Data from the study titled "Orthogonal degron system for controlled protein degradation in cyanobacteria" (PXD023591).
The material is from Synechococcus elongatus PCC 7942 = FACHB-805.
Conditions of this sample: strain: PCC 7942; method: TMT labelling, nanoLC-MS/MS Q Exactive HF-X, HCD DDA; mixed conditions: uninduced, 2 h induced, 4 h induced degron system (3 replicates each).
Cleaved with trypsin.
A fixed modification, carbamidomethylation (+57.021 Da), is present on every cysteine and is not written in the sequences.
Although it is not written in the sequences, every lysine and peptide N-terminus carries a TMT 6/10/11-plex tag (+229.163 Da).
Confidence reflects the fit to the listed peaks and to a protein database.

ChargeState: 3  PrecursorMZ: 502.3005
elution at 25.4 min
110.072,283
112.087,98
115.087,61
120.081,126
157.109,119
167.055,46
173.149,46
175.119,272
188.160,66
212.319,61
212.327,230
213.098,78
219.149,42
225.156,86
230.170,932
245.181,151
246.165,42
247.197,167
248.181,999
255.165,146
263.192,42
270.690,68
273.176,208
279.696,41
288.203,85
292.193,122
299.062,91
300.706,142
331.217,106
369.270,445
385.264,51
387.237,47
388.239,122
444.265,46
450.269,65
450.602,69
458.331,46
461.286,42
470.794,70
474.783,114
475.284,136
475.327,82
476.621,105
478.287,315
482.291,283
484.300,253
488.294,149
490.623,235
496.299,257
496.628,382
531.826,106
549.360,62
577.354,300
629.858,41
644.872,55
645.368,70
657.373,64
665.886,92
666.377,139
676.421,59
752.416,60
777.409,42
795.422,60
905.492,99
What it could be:
1) TFVVGGDRRLR (prob. 0.99)
Mods: only the fixed ones
Molecular formula: C63[13C]4H114N21[15N]O17
Calculated monoisotopic mass: 1503.8837 Da
Intensity explained: 38%
Bonds covered: 7 of 10
Source protein: Allophycocyanin alpha chain (apcA, P06112)
Residues whose order the peaks leave open: G5-D7
Annotated peaks: immonium R-NH3 112.087; immonium F 120.081; y1-H2O 157.109; y1 175.119; cleaved tag 230.170; y2 288.203; y4-NH3++ 292.193; y4++ 300.706; b1 331.217; b2 478.287; precursor-H2O+++ 496.299; precursor-NH3+++ 496.628; a3 549.360; b3 577.354; b10-NH3++ 657.373; b10++ 665.886; b4 676.421; b7 905.492